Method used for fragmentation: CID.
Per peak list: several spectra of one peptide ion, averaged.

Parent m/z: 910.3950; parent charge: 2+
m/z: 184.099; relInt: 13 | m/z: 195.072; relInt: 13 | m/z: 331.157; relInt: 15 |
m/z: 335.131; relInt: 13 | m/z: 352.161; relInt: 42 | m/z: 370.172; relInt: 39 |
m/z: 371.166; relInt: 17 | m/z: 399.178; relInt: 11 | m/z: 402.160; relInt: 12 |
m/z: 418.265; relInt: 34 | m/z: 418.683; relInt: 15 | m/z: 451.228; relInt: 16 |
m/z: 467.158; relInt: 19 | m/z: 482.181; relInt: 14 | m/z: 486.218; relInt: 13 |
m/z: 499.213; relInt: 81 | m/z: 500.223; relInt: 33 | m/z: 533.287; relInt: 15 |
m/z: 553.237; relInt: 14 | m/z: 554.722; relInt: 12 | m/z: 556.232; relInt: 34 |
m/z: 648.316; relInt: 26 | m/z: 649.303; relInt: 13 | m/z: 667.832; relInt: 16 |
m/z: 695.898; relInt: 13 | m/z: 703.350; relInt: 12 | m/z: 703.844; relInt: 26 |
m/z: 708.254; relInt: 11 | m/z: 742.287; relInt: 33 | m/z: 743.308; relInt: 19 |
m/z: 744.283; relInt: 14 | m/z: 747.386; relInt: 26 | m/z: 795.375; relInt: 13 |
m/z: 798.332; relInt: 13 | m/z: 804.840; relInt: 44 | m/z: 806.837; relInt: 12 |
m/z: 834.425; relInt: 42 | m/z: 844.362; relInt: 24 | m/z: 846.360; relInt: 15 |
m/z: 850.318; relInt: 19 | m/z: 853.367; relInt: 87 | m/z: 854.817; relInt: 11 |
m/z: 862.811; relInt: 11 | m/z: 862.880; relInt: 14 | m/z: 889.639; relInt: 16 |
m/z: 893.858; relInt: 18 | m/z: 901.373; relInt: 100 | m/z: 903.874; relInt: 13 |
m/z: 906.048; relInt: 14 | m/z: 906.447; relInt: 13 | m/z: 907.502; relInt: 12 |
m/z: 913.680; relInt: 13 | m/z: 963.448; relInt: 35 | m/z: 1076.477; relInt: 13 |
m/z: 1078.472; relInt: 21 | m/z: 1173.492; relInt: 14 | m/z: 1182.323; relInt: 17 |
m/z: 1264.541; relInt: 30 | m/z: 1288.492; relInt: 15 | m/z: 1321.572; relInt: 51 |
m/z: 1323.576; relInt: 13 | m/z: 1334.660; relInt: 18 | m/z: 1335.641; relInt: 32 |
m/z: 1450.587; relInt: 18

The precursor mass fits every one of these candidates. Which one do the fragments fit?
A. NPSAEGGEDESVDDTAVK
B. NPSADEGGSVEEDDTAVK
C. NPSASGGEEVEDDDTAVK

A, that is, NPSAEGGEDESVDDTAVK. Series b and y, matched ions: 16 for A, 8 for B and 7 for C.

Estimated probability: 99%
Peak annotations:
y4	418.265
y5	533.287
y6	648.316
y7	747.386
y8	834.425
y9	963.448
y10	1078.472
y12	1264.541
y13	1321.572
y14	1450.587
y16^2	804.840
y17^2	853.367
b4	370.172
b5	499.213
b6	556.232
b8	742.287
y17-H2O^2	844.362
b2-NH3	195.072
b4-H2O	352.161
b5-NH3	482.181
precursor-H2O^2	901.373
b5 iso1	500.223